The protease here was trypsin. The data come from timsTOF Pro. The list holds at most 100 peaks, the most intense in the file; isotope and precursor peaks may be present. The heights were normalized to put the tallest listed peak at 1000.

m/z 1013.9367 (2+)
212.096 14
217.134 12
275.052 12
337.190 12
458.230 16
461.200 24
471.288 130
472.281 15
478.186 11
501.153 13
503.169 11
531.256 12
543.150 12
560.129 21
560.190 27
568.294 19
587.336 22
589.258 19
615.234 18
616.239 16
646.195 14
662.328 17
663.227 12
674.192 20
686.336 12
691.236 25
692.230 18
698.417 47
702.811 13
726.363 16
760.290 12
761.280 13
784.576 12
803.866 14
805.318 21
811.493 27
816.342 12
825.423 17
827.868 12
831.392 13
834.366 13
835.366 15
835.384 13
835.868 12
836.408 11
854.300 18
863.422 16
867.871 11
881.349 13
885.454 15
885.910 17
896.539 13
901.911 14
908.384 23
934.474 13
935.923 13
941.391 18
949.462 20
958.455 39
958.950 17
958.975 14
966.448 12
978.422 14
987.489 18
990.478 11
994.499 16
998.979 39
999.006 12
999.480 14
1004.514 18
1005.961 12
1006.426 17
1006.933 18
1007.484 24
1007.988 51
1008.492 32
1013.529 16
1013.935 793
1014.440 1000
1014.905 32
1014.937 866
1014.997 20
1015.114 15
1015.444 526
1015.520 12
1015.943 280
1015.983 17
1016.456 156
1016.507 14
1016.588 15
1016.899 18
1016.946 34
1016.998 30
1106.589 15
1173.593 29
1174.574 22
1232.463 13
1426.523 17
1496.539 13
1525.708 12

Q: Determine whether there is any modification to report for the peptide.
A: Modified: yes (carbamidomethylation on C4 and carbamidomethylation on C8).

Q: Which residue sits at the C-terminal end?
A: It is lysine (K).

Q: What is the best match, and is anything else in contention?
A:
1. PNMC(+57.02)GMYC(+57.02)SDLLNPNLK (99%)

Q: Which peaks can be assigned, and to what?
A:
| m/z | ion |
|---|---|
| 471.288 | y4 |
| 503.169 | b4 |
| 560.190 | b5 |
| 568.294 | y5-NH3 |
| 674.192 | b6-NH3 |
| 691.236 | b6 |
| 698.417 | y6 |
| 811.493 | y7 |
| 834.366 | y14-NH3++ |
| 854.300 | b7 |
| 908.384 | y15++ |
| 1013.935 | precursor++ |
| 1014.440 | precursor++ iso1 |
| 1014.937 | precursor++ iso2 |
| 1015.444 | precursor++ iso3 |
| 1173.593 | y10 |

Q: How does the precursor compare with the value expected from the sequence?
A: Error in ppm: -9.5 (calculated m/z 1013.9463).